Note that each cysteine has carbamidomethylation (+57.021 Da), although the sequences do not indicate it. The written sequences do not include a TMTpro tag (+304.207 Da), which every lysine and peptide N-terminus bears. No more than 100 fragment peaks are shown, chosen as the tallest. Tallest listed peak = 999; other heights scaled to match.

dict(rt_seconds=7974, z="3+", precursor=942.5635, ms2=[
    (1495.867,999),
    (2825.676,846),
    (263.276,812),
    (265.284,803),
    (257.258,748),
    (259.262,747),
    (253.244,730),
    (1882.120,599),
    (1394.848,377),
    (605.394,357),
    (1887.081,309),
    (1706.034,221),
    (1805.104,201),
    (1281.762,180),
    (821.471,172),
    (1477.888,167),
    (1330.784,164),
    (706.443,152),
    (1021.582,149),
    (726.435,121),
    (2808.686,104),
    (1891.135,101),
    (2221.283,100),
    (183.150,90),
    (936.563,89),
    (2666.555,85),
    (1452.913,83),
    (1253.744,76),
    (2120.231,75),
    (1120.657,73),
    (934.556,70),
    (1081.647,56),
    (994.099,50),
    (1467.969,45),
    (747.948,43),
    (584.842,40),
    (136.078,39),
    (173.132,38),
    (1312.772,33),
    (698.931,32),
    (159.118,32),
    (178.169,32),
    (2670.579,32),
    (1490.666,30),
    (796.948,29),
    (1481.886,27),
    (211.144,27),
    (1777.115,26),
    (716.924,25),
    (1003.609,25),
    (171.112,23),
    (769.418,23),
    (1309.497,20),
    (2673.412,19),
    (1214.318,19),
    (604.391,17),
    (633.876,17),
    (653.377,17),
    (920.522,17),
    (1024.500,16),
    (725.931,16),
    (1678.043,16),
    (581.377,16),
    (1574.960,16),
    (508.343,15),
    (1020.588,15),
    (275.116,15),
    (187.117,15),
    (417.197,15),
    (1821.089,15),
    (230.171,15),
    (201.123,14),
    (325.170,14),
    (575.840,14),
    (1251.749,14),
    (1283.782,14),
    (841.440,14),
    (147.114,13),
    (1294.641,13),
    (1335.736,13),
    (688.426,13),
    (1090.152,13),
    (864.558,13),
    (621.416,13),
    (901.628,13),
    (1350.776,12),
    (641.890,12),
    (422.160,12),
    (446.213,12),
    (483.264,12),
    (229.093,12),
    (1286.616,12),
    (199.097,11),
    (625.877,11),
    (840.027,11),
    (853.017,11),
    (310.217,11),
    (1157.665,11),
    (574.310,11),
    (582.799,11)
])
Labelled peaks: y2 (508.343), y3 (605.394), y4 (706.443), y5 (821.471), y6 (934.556), y7 (1021.582), y8 (1120.657), y10 (1330.784), b4 (1081.647), b5++ (584.842), b6 (1281.762), b7 (1394.848), b10 (1706.034), b11 (1805.104), b14 (2120.231), b15 (2221.283), y4-H2O (688.426), y10-H2O (1312.772), b5-H2O++ (575.840), b8-H2O (1477.888), b9-H2O (1574.960), b13-H2O++ (994.099), a10 (1678.043), a11 (1777.115), precursor-H2O+++ (936.563), precursor (2825.676), internal SLDT (417.197)
Top hit: KESQSILTPLVSLDTPGK
How sure: secure, 99%
Modifications: only the fixed ones
Error: -1.6 ppm
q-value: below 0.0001
From protein: Glyoxalase domain-containing protein 4 (Glod4, G3HTG9)
Protein positions: 220-237
Taxon: Cricetulus griseus
Measured neutral mass: 2824.669 Da
Order not shown by the fragments: K1-Q4, P9-L10, G17-K18

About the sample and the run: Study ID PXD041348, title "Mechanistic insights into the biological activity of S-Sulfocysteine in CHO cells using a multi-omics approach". Sample origin: Cricetulus griseus. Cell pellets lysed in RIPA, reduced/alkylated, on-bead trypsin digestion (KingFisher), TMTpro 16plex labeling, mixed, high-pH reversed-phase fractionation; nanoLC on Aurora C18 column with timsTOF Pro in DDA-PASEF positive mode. The sample: run type: fraction series; strain: CHO-K1 GS; material: cells; extract: tryptic peptides, high pH reversed-phase fraction; fraction: fraction 4. Protein cleavage by trypsin. The instrument used was timsTOF Pro.